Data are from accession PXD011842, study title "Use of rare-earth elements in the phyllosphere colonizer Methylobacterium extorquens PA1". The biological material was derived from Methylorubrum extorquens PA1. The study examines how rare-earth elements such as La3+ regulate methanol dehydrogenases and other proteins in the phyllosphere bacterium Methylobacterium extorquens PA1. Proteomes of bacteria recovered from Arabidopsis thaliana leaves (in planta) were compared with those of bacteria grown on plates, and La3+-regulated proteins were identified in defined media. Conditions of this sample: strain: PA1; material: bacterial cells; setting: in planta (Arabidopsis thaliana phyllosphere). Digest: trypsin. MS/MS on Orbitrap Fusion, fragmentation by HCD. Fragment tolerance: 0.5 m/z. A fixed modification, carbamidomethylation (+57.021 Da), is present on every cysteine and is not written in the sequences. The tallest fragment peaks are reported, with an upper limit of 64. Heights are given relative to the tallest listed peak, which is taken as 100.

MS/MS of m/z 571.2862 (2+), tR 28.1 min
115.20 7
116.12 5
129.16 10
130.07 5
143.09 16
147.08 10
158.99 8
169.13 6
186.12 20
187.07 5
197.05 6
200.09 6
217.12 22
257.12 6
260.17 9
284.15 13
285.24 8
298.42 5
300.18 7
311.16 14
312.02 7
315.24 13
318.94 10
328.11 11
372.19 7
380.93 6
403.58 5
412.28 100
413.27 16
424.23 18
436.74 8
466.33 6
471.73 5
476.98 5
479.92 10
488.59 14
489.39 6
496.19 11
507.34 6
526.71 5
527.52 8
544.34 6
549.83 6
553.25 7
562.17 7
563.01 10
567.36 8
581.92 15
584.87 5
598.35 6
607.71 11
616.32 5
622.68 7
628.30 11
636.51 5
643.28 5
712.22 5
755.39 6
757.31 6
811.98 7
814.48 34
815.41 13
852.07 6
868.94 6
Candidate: AAGQWTDPPAK (99%)
Mods: none | Molecular formula: C51H76N14O16 | Theoretical neutral mass: 1140.5564 Da | Precursor mass error: +1.3 ppm | Intensity explained: 43% | Bonds covered: 7 of 10 | Precursor neutral mass: 1140.558 Da | Residues the ladder does not order: T6-D7, P9-A10
Assigned peaks: y4+ 412.28, y7+ 814.48, b2+ 143.09, y4+ isotope 413.27, b4-NH3+ 311.16, y3+ 315.24, y7+ isotope 815.41, b4+ 328.11, b5-H2O+ 496.19, y6+ 628.30, y1+ 147.08, y1-H2O+ 129.16, a4+ 300.18, b6-NH3+ 598.35, b3+ 200.09, y8++ 471.73, b7-H2O+ 712.22